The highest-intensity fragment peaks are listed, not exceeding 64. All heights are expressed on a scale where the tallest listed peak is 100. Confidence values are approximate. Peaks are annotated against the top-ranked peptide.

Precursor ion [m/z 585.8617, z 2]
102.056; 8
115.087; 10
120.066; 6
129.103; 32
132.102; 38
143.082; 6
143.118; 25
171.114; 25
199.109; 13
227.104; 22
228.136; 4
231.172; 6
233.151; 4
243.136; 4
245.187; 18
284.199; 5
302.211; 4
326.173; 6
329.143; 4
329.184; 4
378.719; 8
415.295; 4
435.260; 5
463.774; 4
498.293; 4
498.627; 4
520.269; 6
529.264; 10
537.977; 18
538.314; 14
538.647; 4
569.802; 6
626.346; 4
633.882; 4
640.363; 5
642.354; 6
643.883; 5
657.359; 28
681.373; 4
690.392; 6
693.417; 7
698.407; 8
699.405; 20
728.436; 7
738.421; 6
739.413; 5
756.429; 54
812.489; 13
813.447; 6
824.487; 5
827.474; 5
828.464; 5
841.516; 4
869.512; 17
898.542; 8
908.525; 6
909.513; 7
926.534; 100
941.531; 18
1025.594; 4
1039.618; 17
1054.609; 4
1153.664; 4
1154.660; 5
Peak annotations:
132.102: y1
245.187: y2
302.211: y3
415.295: y4
657.359: b6
329.184: b6++
756.429: b7
378.719: b7++
869.512: b8
435.260: b8++
926.534: b9
463.774: b9++
1039.618: b10
284.199: y3-H2O
824.487: y8-H2O
1025.594: y10-NH3
738.421: b7-H2O
908.525: b9-H2O
909.513: b9-NH3
728.436: a7
841.516: a8
898.542: a9
143.118: int LG-CO
171.114: int LG
228.136: int QV
102.056: imm(E)
Sequences that fit:
1. KVTAEQVLGLL | confident, 99%
Modified residues: none
Molecular formula: C53H95N13O16
Error: +5.9 ppm
Matched intensity: 58%
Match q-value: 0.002
Neutral mass: 1169.709 Da

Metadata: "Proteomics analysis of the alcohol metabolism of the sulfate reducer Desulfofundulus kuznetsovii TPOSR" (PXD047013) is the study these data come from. The biological material was derived from Desulfofundulus sp. TPOSR. Experimental condition: strain: TPOSR (DSM 110707); genome: GCF_011393055.1; material: cells; time: mid-exponential phase. Proteolysis: trypsin. MS instrument: Orbitrap Exploris 480 | fragmentation: HCD.